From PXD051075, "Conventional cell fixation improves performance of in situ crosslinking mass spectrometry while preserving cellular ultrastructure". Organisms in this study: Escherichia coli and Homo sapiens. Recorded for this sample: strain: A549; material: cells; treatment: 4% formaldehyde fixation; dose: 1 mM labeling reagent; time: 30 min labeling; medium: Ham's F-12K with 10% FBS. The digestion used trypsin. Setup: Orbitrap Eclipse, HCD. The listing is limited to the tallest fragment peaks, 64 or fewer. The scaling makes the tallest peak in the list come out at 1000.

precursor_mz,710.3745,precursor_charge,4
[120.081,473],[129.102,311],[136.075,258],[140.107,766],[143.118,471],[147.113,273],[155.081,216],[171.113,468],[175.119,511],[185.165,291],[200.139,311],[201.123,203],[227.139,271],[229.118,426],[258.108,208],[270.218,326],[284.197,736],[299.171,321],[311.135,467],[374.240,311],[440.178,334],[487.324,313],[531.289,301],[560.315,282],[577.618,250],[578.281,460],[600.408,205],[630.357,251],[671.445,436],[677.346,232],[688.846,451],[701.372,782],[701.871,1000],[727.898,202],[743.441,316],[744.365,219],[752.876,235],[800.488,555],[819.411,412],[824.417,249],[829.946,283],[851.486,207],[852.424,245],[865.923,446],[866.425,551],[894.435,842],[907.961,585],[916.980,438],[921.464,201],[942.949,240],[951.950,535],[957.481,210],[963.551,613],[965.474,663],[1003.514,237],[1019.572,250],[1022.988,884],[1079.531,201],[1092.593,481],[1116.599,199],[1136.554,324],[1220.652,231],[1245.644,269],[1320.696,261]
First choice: AVIVK(prop)NIDDGTSDRPYSHALVAGIDR
Probability: 0.85
Alternatives: anything else (prob. 0.15)
Mods: propionylation on K5
Molecular formula: C123H200N36O41
Calculated mass: 2837.4672 Da
Precursor mass error: +0.6 ppm
Matched intensity: 27%
Backbone bonds with an ion: 13 of 25
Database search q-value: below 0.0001
Taxon: Homo sapiens
Residues the ladder does not order: A1-V2, G10-D13, R14-A19, A22-D25
Marked peaks:
y1 175.119
y5 531.289
y6 630.357
y7 743.441
y13^2 727.898
y17^2 907.961
y18^2 965.474
y19^2 1022.988
y20^2 1079.531
y21^2 1136.554
y22^3 819.411
b2 171.113
b3 284.197
a2 143.118
imm. Y 136.075